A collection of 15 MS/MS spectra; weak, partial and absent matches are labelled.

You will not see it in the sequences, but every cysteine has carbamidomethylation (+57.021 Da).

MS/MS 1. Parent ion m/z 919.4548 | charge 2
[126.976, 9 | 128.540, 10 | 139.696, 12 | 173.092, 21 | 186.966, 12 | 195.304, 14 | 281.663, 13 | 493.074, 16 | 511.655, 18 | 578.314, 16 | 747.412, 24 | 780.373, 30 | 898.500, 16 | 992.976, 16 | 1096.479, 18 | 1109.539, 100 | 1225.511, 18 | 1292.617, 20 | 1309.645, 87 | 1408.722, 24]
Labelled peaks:
578.314  y6
780.373  y8 +SD
1109.539  y11 +SEI
1309.645  y13 +SL
1408.722  y14 +V
1292.617  y13-NH3
173.092  internal AT
Putative peptide: GATAEVSLSEISDSSGSIK
How sure: fairly high

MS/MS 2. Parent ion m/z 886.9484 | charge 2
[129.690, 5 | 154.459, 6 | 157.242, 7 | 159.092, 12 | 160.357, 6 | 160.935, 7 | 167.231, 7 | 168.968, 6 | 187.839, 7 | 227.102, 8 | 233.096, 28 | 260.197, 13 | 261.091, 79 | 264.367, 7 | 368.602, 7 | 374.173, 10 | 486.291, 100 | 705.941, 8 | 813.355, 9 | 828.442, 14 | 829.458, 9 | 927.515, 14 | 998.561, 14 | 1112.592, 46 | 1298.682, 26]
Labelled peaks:
260.197  y2 +IK
486.291  y4 +PE
828.442  y7 +NDL
927.515  y8 +V
998.561  y9 +A
1112.592  y10 +N
1298.682  y11 +W
261.091  b2 +ME
374.173  b3 +L
233.096  a2
227.102  internal PE
159.092  imm(W)
Putative peptide: MELTWNAVNDLPEIK
How sure: high

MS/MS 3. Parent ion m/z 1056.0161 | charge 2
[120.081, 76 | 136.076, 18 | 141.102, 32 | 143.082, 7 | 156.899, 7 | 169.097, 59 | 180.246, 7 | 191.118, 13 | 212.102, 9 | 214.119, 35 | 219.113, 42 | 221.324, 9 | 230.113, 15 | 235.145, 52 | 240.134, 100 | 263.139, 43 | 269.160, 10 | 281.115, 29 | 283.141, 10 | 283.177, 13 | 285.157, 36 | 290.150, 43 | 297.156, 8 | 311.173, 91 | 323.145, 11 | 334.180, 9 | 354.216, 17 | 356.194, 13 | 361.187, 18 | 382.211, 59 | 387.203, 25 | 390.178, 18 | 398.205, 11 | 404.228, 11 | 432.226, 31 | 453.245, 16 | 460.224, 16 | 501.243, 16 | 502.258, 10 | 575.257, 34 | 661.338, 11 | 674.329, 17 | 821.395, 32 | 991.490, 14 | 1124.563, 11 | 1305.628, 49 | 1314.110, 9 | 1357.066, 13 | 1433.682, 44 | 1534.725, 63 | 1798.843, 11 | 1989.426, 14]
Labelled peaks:
390.178  y3 +HAY
575.257  y5 +AN
674.329  y6 +V
821.395  y7 +F
991.490  y9 +GL
1305.628  y13
1433.682  y15 +GA
1534.725  y16 +T
263.139  b2 +YV
334.180  b3 +A
460.224  b5-H2O
235.145  a2
212.102  internal TGA-H2O
230.113  internal TGA
285.157  internal VAN
323.145  internal ANH
432.226  internal FVAN
120.081  imm(F)
136.076  imm(Y)
Putative peptide: YVAGSVTGAGADAGLFVANHAY
How sure: fairly high

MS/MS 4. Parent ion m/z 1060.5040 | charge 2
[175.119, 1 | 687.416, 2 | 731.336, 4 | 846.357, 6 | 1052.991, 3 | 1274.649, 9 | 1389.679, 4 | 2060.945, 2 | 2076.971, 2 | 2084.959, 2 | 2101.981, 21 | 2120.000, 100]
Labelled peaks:
175.119  y1 +R
687.416  y7
1274.649  y12
1389.679  y13 +D
731.336  b7
846.357  b8 +D
2120.000  p
Putative peptide: RPTSSSDDGQWSEGLISAAR
How sure: low

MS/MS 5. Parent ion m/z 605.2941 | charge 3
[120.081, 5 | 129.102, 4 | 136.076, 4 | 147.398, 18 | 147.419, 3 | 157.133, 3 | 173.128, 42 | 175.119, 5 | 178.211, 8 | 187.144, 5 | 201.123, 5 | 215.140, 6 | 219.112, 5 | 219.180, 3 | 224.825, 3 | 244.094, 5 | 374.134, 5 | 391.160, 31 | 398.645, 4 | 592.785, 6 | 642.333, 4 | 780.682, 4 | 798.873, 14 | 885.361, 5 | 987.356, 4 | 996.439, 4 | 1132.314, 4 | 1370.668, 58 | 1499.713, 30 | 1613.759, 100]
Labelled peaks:
175.119  y1 +R
592.785  y9++
642.333  y10++ +V
1370.668  y11 +S
1499.713  y12 +E
1613.759  y13 +N
201.123  b2 +SL
798.873  y13-NH3++
173.128  a2
187.144  internal LT-CO
215.140  internal LT
244.094  internal NE
Putative peptide: SLNESVLTDEERHER
How sure: fairly high

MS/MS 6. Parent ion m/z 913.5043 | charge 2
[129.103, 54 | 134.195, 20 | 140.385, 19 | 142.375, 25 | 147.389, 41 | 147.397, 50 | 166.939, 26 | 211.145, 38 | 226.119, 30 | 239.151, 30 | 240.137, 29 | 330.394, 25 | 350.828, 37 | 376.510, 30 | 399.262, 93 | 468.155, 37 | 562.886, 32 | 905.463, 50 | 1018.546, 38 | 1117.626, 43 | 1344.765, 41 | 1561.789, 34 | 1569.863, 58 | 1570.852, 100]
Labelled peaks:
905.463  y8
1018.546  y9 +I
1117.626  y10 +V
1569.863  y14
129.103  y1-H2O
239.151  b2-H2O
240.137  b2-NH3
Putative peptide: KQPQNIVIDLDSQTVK
How sure: fairly high

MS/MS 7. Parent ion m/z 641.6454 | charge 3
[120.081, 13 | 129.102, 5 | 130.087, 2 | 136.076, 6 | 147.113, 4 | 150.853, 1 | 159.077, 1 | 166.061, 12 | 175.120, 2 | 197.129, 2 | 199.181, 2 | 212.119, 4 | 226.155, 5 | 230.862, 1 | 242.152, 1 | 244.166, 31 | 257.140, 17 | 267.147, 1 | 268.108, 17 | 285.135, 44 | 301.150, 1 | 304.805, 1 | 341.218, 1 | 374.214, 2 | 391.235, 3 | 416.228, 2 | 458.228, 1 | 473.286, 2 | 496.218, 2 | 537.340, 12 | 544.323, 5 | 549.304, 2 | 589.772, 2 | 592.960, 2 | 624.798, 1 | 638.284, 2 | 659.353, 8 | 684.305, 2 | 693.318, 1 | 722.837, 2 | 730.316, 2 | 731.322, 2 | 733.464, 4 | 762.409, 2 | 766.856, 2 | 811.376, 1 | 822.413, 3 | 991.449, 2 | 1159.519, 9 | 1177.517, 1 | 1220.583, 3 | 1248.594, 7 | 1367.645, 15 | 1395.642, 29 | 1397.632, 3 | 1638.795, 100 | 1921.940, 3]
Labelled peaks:
147.113  y1 +K
244.166  y2 +P
391.235  y3 +F
549.304  y5 +SA
762.409  y8 +GGV
1638.795  y15
285.135  b2 +FH
638.284  b11++
766.856  b14++ +VSA
129.102  y1-H2O
130.087  y1-NH3
226.155  y2-H2O
257.140  a2
159.077  internal SA
301.150  internal GGVS
730.316  internal PERDTM
120.081  imm(F)
Putative peptide: FHPERDTMFGGVSAFPK
How sure: high

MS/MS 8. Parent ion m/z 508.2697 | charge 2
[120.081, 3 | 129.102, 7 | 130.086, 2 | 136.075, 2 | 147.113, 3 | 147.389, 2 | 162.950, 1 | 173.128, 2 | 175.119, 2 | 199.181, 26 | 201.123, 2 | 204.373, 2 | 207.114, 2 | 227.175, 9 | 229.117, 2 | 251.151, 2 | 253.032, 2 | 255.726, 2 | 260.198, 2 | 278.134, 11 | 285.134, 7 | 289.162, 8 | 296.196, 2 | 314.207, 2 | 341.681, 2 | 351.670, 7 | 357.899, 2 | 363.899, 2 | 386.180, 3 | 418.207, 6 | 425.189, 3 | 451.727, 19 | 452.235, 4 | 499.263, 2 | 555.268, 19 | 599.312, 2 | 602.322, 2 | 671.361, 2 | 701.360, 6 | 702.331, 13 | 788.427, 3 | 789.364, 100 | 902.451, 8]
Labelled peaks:
175.119  y1 +R
289.162  y2 +N
418.207  y3 +E
555.268  y4 +H
278.134  y4++
702.331  y5 +F
351.670  y5++
789.364  y6 +S
902.451  y7 +L
451.727  y7++
227.175  b2 +LL
314.207  b3 +S
386.180  y6-H2O++
296.196  b3-H2O
199.181  a2
499.263  p-H2O++
173.128  internal LS-CO
201.123  internal LS
285.134  internal FH
120.081  imm(F)
Putative peptide: LLSFHENR
How sure: high

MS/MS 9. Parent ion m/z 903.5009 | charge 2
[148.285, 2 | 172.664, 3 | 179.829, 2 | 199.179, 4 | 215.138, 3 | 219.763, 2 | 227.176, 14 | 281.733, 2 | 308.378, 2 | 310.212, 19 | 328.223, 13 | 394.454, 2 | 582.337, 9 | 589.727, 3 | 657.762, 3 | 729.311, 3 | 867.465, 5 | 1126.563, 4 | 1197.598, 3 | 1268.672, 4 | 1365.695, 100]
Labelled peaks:
582.337  y5
867.465  y8 +GLD
1126.563  y10 +MQ
1197.598  y11 +A
1365.695  y13 +PA
227.176  b2 +II
328.223  b3 +T
310.212  b3-H2O
199.179  a2
215.138  internal IT
Putative peptide: IITIPAAMQGLDNPVPR
How sure: fairly high

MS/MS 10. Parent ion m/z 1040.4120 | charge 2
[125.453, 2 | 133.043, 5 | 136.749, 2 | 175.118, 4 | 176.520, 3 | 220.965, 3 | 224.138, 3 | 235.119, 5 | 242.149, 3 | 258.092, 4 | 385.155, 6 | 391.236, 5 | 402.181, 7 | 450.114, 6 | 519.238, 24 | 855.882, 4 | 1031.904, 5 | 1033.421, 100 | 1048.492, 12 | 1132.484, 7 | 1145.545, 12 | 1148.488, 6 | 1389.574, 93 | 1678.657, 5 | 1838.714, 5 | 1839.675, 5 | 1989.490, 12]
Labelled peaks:
175.118  y1 +R
519.238  y4 +PCS
1033.421  y8
1132.484  y9 +V
1389.574  y11 +PC
1678.657  y13 +CE
242.149  b2 +QL
402.181  b3 +C
224.138  b2-H2O
385.155  b3-NH3
1031.904  p-NH3++
258.092  internal PC
450.114  internal CCE
133.043  imm(C(cam))
Putative peptide: QLCCEPCVPCQEPCSR
How sure: fairly high

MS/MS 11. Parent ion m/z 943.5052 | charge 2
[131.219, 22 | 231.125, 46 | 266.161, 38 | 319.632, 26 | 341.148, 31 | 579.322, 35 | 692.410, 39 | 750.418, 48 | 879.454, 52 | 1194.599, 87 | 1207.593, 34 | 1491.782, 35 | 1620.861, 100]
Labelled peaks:
750.418  y7
879.454  y8 +E
1194.599  y11 +SDL
1491.782  y14 +ALL
1620.861  y15 +E
266.161  b2 +KH
579.322  b5 +EAL
692.410  b6 +L
Putative peptide: KHEALLSDLEAFGNTIK
How sure: fairly high

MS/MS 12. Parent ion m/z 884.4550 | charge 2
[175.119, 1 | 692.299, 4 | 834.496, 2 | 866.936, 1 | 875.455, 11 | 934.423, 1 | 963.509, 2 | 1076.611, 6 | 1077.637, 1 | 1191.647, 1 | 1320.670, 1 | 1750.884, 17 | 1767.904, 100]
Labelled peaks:
175.119  y1 +R
834.496  y7
963.509  y8 +E
1076.611  y9 +I
1191.647  y10 +D
1320.670  y11 +E
692.299  b5
934.423  b7 +IE
875.455  p-H2O++
1767.904  p
Putative peptide: QYREDIELFNLTAR
How sure: fairly high

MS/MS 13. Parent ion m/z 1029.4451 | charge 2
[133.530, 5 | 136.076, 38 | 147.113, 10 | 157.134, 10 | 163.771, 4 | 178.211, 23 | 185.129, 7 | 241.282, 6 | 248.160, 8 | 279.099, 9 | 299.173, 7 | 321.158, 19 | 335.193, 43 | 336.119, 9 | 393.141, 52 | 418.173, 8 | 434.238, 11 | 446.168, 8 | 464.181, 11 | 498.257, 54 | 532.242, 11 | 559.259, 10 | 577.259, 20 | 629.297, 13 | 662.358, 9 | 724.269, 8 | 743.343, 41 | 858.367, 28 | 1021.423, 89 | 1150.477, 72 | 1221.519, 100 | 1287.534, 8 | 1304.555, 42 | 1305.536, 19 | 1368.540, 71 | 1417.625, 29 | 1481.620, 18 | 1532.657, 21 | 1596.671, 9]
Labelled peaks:
147.113  y1 +K
248.160  y2 +T
335.193  y3 +S
498.257  y4 +Y
629.297  y5 +M
743.343  y6 +N
858.367  y7 +D
1021.423  y8 +Y
1150.477  y9 +E
1221.519  y10 +A
1368.540  y11 +M(+15.99)
1481.620  y12 +L
1596.671  y13 +D
185.129  b2 +LA
299.173  b4 +GG
577.259  b6 +YD
1304.555  y11-CH4SO
1417.625  y12-CH4SO
1532.657  y13-CH4SO
559.259  b6-H2O
157.134  a2
279.099  internal YD
336.119  internal GYD
393.141  internal YDN
136.076  imm(Y)
Putative peptide: LAGGYDLM(+15.99)AEYDNMYSTK
How sure: high

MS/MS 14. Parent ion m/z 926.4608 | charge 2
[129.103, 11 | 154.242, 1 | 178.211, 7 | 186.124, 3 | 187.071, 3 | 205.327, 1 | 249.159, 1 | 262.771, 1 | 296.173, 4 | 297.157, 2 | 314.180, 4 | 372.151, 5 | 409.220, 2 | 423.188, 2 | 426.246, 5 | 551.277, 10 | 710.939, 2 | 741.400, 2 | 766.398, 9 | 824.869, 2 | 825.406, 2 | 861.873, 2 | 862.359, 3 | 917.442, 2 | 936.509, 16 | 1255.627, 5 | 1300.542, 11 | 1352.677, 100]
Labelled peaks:
426.246  y4
766.398  y7 +PGW
936.509  y9 +GL
1255.627  y12 +GFD
1352.677  y13 +P
187.071  b2 +GE
372.151  b4 +QG
409.220  y4-NH3
186.124  internal GK
314.180  internal QGK
Putative peptide: GEQGKPGFDGLPGWPGPR
How sure: fairly high

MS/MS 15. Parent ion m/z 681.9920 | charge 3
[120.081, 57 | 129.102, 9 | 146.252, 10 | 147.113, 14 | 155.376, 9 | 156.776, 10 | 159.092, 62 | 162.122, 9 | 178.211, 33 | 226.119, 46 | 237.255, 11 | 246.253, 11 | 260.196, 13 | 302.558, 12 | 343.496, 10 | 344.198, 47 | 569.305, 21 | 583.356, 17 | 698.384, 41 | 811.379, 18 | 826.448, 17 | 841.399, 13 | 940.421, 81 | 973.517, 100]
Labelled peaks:
147.113  y1 +K
260.196  y2 +L
583.356  y5 +SHV
698.384  y6 +D
826.448  y7 +Q
973.517  y8 +F
811.379  b7
940.421  b8 +E
129.102  y1-H2O
120.081  imm(F)
Putative peptide: AMEHTIQEMFQDSHVLK
How sure: high

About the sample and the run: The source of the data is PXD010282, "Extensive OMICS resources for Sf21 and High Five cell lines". Species in the dataset: Spodoptera frugiperda and Trichoplusia ni. The enzyme used for digestion was trypsin. Processing: isotope clusters collapsed and converted to charge 1; other peaks left as measured.